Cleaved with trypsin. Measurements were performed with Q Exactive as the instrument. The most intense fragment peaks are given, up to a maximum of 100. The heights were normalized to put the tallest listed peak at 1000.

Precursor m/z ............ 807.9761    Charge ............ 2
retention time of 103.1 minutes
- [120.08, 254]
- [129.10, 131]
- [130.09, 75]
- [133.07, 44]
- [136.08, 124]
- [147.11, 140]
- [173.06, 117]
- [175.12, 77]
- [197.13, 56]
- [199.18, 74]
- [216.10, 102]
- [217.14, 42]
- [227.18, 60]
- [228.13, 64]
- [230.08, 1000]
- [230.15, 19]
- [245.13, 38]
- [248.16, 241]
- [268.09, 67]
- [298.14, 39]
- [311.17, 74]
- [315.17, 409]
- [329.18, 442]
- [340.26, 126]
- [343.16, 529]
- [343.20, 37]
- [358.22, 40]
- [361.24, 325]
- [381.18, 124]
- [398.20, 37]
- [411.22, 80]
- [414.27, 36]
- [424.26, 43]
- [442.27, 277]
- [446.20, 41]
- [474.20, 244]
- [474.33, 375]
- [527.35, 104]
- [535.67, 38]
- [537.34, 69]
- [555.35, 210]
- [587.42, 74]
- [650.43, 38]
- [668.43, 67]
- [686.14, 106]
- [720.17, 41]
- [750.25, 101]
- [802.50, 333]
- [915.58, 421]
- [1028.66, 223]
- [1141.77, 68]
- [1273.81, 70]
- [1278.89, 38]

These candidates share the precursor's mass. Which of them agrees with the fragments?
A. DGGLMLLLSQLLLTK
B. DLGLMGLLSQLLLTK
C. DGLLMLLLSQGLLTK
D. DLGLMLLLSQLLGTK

A

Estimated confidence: 0.99
Ions assigned:
  147.11 y1
  248.16 y2
  361.24 y3
  474.33 y4
  587.42 y5
  802.50 y7
  915.58 y8
  1028.66 y9
  1141.77 y10
  173.06 b2
  230.08 b3
  343.16 b4
  474.20 b5
  129.10 y1-H2O
  130.09 y1-NH3
  230.15 y2-H2O
  315.17 a4
  446.20 a5
  199.18 int. LL-CO
  216.10 int. SQ
  217.14 int. LM-CO
  227.18 int. LL
  245.13 int. LM
  311.17 int. LSQ-H2O
  329.18 int. LSQ
  340.26 int. LLL
  442.27 int. LLSQ